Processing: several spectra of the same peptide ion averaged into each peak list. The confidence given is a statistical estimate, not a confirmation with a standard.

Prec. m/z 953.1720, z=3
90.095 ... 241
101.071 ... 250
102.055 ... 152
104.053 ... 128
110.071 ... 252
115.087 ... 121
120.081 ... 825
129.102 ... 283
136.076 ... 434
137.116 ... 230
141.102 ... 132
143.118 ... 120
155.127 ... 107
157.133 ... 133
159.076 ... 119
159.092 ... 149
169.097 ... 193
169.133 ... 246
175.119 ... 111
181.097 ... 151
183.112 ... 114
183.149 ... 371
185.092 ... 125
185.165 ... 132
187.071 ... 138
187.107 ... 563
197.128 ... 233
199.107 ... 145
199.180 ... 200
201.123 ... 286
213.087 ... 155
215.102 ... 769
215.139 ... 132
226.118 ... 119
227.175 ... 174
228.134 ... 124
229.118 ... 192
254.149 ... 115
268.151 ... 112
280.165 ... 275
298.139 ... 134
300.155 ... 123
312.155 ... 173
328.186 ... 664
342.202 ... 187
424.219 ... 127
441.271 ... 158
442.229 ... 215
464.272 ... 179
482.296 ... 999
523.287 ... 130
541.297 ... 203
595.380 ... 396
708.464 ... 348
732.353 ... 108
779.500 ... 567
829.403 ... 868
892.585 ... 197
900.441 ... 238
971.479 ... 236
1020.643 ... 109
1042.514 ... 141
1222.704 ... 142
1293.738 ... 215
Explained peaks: imm. F = 120.081, imm. Q = 101.071, b5 = 442.229, b6 = 541.297, imm. E = 102.055, b6-H2O = 523.287, imm. M = 104.053, b5-H2O = 424.219, y4-H2O^2 = 228.134, y1-NH3 = 159.076
Peptide candidates:
  SGSPLVIGLGMGENF[+0.9840]IASDQLALLPVTR[+0.9840] - tentative

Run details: Origin (species): Escherichia coli. Fragmentation type: HCD.